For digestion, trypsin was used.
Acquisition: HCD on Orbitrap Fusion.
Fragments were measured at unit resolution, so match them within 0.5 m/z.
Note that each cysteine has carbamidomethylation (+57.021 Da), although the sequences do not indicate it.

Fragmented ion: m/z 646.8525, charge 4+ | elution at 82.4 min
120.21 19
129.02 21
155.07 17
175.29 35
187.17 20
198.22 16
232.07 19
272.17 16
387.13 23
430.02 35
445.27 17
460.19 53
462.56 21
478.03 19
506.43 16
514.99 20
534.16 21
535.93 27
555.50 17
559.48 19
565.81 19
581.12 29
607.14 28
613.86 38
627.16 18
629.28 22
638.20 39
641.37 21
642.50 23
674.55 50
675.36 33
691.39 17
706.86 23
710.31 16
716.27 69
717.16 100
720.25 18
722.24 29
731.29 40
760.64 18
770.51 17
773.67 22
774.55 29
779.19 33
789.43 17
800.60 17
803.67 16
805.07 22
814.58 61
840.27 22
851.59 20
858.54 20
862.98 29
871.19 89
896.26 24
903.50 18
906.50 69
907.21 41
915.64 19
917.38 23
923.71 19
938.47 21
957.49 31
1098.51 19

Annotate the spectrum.
120.21 [imm F], 175.29 [y1], 387.13 [b3], 460.19 [y4], 478.03 [b12+++], 581.12 [b15+++ or b10++], 638.20 [y17+++], 642.50 [p-H2O++++], 674.55 [y6], 716.27 [b12++], 773.67 [y7], 814.58 [b14++], 871.19 [b15++], 906.50 [b16++], 917.38 [b8], 957.49 [y9], 1098.51 [b20++]

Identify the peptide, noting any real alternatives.
TREQASEDPFRNPVLAVTLAITR - 99%

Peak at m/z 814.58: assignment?
m/z 814.58 is b14++: the first 14 residues (TREQASEDPFRNPV), charge 2+.

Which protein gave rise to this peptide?
Phosphoenolpyruvate carboxylase (TK0001_0777, A0A2N9AJ52), residues 45 to 67; number of other genes with the same peptide: 1.

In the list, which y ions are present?
y1, y4, y6, y7, y9 and y17.